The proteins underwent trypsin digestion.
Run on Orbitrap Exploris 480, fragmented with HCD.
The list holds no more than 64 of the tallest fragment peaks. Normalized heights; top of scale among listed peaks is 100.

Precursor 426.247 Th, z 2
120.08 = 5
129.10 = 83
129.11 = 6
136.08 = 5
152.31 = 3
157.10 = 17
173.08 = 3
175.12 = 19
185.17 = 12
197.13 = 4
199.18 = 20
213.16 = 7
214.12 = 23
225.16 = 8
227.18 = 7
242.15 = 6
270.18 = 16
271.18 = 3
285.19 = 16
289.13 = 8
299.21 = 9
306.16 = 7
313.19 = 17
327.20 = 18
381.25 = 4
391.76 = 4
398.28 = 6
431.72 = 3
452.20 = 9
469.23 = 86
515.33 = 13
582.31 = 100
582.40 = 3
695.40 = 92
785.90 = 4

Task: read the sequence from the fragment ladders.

Precursor m/z = 426.247, charge = 2+, neutral mass = 850.479 Da.

Series: y; read from: C-terminus; start: water plus a proton (19.018):
y1 175.12: +156.10 = R
y2 306.16: +131.04 = M
y3 469.23: +163.07 = Y
y4 582.31: +113.08 = L/I
y5 695.40: +113.09 = L/I
Intact peptide (MH+) less the final y ion: 156.09 = a gap that could be R, or G + V

b ladder from the N-terminus, baseline proton = 1.007:
b 157.10: +156.09 = a gap that could be R, or G + V
b 270.18: +113.08 = L/I

Together the steps give (156.09 Da)LLYMR, with each open stretch written as its mass. Leu and Ile weigh the same, so both are written L.

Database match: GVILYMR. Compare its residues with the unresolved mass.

GV accounts for the 156.09 gap (calc. 156.090).
The peptide's calculated mass is 850.473 Da.

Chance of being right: 90%
Close rivals: GVLLYMR (5%)
Fragment annotation, assuming the first:
m/z 175.12: y1 +R
m/z 306.16: y2 +M
m/z 469.23: y3 +Y
m/z 582.31: y4 +L
m/z 695.40: y5 +I
m/z 157.10: b2 +GV
m/z 270.18: b3 +I
m/z 289.13: y2-NH3
m/z 452.20: y3-NH3
m/z 129.10: a2
m/z 185.17: int VI-CO
m/z 199.18: int IL-CO
m/z 213.16: int VI
m/z 227.18: int IL
m/z 129.11: imm(R)
m/z 136.08: imm(Y)